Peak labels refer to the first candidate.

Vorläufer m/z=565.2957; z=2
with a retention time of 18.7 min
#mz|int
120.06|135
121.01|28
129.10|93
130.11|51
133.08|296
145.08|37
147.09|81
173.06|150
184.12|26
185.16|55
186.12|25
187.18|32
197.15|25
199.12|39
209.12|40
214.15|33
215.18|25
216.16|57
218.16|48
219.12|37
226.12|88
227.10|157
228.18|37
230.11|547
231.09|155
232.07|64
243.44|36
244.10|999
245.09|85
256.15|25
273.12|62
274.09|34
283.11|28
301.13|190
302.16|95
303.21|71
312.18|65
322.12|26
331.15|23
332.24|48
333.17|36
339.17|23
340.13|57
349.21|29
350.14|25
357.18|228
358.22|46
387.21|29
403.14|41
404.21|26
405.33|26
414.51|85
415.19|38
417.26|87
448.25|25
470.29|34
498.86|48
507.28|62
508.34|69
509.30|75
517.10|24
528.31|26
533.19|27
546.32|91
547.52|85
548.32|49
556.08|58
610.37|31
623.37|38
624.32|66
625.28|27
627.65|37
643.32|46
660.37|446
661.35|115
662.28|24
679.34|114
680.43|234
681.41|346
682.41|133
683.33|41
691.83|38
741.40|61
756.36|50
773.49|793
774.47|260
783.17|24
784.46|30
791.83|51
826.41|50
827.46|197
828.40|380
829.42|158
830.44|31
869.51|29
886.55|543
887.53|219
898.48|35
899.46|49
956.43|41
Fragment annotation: 546.32 is y4, 660.37 is y5, 773.49 is y6, 886.55 is y7, 244.10 is b2, 357.18 is b3, 470.29 is b4, 826.41 is b7, 415.19 is y3-H2O, 528.31 is y4-H2O, 643.32 is y5-NH3, 869.51 is y7-NH3, 226.12 is b2-H2O, 227.10 is b2-NH3, 339.17 is b3-H2O, 340.13 is b3-NH3, 679.34 is b6-H2O, 680.43 is b6-NH3, 216.16 is a2, 358.22 is b3 13C, 661.35 is y5 13C, 774.47 is y6 13C, 887.53 is y7 13C
Best hit: QDLLNLEER
How sure: 90%
Could also be: DQILAEQNAK, probability 5%
More than one sequence is compatible with the scan.
Elemental formula: C47H80N14O18; Share of listed intensity explained: 45%; Cleavages seen: 5 of 8; Species: Methanospirillum hungatei; Observed mass: 1128.577 Da; Order not shown by the fragments: Q1-D2, L6-E7, E8-R9

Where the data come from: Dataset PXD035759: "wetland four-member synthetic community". Recorded for this sample: organism: Ruminiclostridium cellulolyticum + Desulfovibrio vulgaris + Methanospirillum hungatei + Methanosaeta concilii; strain: H10 + Hildenborough + JF-1 + GP6; material: cells (quad-culture cell pellet); medium: modified VM medium with 10 g/L cellulose. The proteins had been digested by trypsin. The measurements used LTQ Orbitrap Elite as the mass spectrometer and HCD for fragmentation. Fragment m/z values are accurate only to about 0.5.